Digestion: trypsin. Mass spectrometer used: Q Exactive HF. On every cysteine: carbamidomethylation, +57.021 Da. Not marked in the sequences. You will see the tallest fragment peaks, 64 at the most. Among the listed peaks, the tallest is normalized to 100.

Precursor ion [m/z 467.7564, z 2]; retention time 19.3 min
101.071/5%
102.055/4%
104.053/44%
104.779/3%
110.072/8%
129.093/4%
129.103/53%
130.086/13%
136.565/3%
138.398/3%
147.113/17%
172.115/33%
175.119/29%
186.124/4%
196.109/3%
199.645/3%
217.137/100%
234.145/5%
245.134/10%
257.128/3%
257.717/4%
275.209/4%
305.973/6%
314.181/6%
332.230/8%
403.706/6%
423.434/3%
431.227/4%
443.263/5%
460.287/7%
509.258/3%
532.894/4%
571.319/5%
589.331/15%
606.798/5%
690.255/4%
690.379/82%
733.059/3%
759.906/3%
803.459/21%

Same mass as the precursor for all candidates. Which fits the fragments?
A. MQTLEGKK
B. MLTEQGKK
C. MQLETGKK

MLTEQGKK, labeled B. Tally of matched b and y ions: 4 for A, 8 for B and 4 for C.

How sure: 99%
Fragment assignments:
147.113	y1
275.209	y2
332.230	y3
460.287	y4
589.331	y5
690.379	y6
803.459	y7
245.134	b2
129.103	y1-H2O
130.086	y1-NH3
443.263	y4-NH3
571.319	y5-H2O
217.137	a2
186.124	internal-GK
314.181	internal-QGK
101.071	Imm-Q
102.055	Imm-E
104.053	Imm-M